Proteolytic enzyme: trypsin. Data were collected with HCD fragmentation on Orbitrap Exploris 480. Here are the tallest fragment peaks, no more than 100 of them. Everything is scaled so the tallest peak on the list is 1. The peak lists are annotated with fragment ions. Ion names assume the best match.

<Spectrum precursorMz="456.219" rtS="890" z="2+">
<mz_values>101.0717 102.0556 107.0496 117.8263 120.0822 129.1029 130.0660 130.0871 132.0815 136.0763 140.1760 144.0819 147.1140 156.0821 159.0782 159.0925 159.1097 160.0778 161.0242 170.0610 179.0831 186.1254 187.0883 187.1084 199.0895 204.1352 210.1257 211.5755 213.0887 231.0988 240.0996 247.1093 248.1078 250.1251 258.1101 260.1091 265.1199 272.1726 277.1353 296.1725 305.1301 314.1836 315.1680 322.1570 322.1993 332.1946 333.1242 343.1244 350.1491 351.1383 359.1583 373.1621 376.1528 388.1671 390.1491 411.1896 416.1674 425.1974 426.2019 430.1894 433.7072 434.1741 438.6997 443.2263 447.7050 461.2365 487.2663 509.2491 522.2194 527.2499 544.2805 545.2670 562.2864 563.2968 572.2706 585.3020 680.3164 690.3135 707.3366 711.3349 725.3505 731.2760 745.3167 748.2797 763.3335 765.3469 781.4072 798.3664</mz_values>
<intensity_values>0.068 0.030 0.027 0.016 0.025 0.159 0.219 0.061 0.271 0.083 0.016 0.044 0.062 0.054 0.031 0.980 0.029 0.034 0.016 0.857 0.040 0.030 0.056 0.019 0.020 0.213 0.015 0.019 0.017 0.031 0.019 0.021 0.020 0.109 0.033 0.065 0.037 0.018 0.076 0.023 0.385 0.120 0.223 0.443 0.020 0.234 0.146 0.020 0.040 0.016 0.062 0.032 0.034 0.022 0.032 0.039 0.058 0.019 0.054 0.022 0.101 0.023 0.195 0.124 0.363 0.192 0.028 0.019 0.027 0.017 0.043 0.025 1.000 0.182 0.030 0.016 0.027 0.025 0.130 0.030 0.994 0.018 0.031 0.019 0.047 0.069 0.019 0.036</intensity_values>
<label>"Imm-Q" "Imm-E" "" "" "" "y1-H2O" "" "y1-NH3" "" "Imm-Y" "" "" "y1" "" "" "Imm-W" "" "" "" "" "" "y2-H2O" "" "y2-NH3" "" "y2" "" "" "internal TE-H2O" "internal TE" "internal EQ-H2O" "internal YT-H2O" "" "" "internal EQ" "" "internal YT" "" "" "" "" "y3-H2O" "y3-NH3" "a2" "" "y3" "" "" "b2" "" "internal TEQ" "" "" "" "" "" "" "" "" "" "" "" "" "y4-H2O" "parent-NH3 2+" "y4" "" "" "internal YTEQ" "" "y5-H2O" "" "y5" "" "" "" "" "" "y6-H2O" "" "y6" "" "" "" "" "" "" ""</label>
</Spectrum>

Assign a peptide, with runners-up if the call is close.
WYTEQGK
Estimated confidence: high

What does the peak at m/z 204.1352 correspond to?
The ion y2 gives the peak at m/z 204.1352; it corresponds to the last 2 residues (GK), charge 1+.

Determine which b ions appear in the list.
b2.